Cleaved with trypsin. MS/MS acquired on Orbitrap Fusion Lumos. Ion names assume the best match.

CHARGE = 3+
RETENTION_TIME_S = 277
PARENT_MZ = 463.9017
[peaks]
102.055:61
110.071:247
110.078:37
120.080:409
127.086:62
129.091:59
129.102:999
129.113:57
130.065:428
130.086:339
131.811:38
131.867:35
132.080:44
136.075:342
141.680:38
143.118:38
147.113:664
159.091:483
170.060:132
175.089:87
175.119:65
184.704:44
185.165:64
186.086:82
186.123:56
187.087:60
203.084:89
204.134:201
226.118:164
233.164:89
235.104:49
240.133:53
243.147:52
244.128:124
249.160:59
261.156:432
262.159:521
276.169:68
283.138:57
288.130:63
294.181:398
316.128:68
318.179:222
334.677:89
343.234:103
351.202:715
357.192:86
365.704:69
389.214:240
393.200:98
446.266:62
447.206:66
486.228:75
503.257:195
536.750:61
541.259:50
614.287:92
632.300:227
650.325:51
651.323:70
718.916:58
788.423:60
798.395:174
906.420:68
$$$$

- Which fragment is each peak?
  147.113  y1
261.156  y2
318.179  y3
389.214  y4
503.257  y5
632.300  y6
129.102  b2++
130.086  y1-NH3
243.147  y2-H2O
244.128  y2-NH3
486.228  y5-NH3
614.287  y6-H2O
102.055  immonium E
159.091  immonium W

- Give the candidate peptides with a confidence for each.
  - KKEWWENAGNK: 99%

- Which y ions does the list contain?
  y1, y2, y3, y4, y5 and y6.

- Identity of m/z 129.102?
  Peak at m/z 129.102, assigned b2++: the first 2 residues (KK), charge 2+.